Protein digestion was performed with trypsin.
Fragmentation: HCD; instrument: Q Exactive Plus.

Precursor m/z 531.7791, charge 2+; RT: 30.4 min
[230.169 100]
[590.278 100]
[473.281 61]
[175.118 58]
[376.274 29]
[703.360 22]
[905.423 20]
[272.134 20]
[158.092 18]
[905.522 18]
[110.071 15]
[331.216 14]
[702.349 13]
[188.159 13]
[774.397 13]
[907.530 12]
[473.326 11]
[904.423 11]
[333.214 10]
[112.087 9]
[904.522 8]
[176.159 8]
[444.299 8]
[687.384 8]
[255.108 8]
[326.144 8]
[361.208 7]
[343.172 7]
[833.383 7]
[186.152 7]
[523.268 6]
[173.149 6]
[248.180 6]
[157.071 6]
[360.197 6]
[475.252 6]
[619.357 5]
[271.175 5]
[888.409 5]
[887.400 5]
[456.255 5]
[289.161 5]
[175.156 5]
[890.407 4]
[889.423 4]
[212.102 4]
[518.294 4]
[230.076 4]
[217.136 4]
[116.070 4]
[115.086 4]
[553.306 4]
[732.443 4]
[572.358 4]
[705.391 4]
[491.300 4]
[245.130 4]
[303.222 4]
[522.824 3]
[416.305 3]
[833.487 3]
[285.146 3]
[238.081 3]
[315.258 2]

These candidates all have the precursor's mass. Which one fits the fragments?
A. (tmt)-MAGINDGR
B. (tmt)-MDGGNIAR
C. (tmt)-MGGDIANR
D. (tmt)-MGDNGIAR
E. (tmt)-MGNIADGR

C. The b and y ions that match come to 3 for A, 5 for B, 10 for C, 3 for D and 3 for E.

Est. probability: 99%
Annotation: 112.087: imm(R-NH3); 158.092: y1-NH3; 175.118: y1; 230.076: GGD internal; 230.169: cleaved tag; 272.134: y2-NH3; 289.161: y2; 333.214: a1; 343.172: y3-NH3; 360.197: y3; 361.208: b1; 456.255: y4-NH3; 473.281: y4; 475.252: b3; 523.268: prec-NH3²⁺; 590.278: b4; 702.349: y7; 703.360: b5; 774.397: b6